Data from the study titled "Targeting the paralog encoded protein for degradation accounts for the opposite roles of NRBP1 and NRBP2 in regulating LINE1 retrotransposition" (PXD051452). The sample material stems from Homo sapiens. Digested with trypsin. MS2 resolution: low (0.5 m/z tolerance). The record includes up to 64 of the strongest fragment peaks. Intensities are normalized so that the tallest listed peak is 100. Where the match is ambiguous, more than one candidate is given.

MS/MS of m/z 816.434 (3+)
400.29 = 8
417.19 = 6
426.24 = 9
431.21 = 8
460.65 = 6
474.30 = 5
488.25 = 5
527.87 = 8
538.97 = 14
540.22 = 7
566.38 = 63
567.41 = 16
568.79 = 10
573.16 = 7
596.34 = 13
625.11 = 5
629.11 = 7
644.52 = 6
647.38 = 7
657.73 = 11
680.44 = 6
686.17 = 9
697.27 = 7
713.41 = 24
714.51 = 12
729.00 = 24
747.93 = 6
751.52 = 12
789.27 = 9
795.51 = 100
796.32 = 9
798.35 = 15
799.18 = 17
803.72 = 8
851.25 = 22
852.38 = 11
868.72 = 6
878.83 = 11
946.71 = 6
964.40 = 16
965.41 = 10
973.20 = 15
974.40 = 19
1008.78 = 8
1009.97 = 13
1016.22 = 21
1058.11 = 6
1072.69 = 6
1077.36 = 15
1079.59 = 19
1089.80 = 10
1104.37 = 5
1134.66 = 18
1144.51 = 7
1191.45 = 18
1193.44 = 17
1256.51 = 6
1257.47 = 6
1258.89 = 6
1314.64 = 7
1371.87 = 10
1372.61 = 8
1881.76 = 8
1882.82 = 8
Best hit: FFILC(cam)GLGGIISC(cam)GTTHTALVPL - 50%; or another sequence or form - 50%
Precursor neutral mass: 2446.280 Da
Fragment ions:
y8^2 or b7^2 426.24
b11^2 596.34
y12^2 629.11
y16^2 or b15^2 799.18
y8 or b7 851.25
y19^2 964.40
y21^2 1077.36
b11 1191.45
y12 1256.51
y12 iso1 1257.47